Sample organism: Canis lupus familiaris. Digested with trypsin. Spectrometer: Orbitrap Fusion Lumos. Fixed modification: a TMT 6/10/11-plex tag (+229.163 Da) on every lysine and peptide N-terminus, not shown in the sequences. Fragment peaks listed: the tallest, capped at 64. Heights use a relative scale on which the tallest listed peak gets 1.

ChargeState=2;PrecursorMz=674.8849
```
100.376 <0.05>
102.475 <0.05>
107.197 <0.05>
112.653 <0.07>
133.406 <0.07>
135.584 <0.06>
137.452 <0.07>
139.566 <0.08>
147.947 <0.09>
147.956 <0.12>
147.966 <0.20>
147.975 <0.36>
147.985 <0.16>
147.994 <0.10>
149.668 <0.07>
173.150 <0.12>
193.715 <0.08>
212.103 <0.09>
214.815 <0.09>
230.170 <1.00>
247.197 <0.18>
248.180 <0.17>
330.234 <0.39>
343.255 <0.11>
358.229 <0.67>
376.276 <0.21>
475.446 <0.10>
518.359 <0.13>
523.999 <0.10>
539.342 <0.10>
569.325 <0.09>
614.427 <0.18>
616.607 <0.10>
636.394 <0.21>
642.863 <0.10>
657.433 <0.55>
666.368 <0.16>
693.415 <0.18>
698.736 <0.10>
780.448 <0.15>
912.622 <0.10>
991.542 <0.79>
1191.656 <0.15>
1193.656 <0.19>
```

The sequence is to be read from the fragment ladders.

For the precursor at m/z 674.8849 in charge state 2+, the neutral mass is 1347.755 Da.

The y series goes from the C-terminus, and its starting value is water plus a proton (19.018):
y1 376.276: +357.258 = K(+229.16)
y2 539.342: +163.066 = Y
y3 636.394: +97.052 = P
y4 693.415: +57.021 = G
y5 780.448: +87.033 = S
y7 991.542: +211.094 = tentatively N + P, order unknown
Delta mass, final y ion to intact peptide (MH+): 357.22 = Q with the terminal +229.16

Beginning at a proton (1.007), read the b ions from the N-terminus:
b1 358.229: +357.222 = Q with the terminal +229.16
b3 569.325: +211.096 = tentatively N + P, order unknown

Combined: Q[211.096 Da]SGPYK. These steps give only the mass of each gap.

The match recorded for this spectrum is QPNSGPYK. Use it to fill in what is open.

- PN: calculated 211.096, observed 211.096
Calculated mass 1347.755 Da; observed 1347.755 Da.

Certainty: near certain
Annotated peaks: 376.28 -> y1+; 539.34 -> y2+; 636.39 -> y3+; 693.42 -> y4+; 780.45 -> y5+; 991.54 -> y7+; 358.23 -> b1+; 569.33 -> b3+; 330.23 -> a1+; 666.37 -> prec-NH3++; 230.17 -> whole tag